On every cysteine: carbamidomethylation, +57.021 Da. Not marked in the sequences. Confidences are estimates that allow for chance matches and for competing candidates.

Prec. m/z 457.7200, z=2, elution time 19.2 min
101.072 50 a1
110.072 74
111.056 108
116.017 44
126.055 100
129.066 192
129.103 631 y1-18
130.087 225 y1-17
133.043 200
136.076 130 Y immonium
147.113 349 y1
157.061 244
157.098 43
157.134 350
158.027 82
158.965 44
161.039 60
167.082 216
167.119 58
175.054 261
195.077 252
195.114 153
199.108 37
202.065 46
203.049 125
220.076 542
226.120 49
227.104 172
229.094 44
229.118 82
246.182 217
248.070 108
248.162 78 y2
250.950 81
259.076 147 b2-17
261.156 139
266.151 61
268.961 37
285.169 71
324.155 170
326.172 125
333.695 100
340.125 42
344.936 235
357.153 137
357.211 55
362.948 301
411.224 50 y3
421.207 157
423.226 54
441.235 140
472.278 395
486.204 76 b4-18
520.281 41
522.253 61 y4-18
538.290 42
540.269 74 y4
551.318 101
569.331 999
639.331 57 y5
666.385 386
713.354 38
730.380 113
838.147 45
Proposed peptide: QM(ox)VEYTK (prob. 0.90)
Modifications: oxidation on M2; Calculated monoisotopic mass: 913.4215 Da; Precursor error: +4.3 ppm; Backbone bonds with an ion: 5 of 6; Measured neutral mass: 913.425 Da

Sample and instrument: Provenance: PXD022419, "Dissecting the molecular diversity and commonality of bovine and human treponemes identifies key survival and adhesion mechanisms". Sample conditions: material: cell pellet. Cleavage enzyme: trypsin. Instrument = Q Exactive.